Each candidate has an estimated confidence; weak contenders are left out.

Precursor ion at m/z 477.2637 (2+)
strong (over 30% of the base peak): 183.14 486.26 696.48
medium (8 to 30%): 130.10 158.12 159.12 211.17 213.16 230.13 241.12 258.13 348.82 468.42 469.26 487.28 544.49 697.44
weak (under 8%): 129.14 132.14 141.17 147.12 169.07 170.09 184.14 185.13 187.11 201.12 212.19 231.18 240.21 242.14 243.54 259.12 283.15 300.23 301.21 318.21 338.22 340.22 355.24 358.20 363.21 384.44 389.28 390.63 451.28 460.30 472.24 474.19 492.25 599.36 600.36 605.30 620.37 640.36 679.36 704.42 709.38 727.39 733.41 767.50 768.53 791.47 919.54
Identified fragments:
147.12,y1 +K
318.21,y3 +NG
389.28,y4 +A
486.26,y5 +P
599.36,y6 +I
696.48,y7 +P
348.82,y7^2
767.50,y8 +A
258.13,b2 +WA
355.24,b3 +P
129.14,y1-H2O
130.10,y1-NH3
187.11,y2-NH3
241.12,b2-NH3
230.13,a2
487.28,y5 M+1
600.36,y6 M+1
697.44,y7 M+1
768.53,y8 M+1
Leading candidate: WAPIPANGK
Conf.: 99%
Modified residues: none
Elemental formula: C45H68N12O11
Bonds covered: 7 of 8
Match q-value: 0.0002
From protein: Type IV pilus assembly protein PilO (Ccel_2406, B8I5K0)
Protein positions: 271-279
Stretches of unproven order: N7-G8

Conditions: Sample conditions: organism: Ruminiclostridium cellulolyticum + Desulfovibrio vulgaris + Methanospirillum hungatei + Methanosaeta concilii; strain: H10 + Hildenborough + JF-1 + GP6; material: cells (quad-culture cell pellet); medium: modified VM medium with 10 g/L cellulose. Protein cleavage by trypsin. The spectra come from LTQ Orbitrap Elite, and fragmentation was by HCD. The fragment scans are low resolution (about ±0.5 m/z).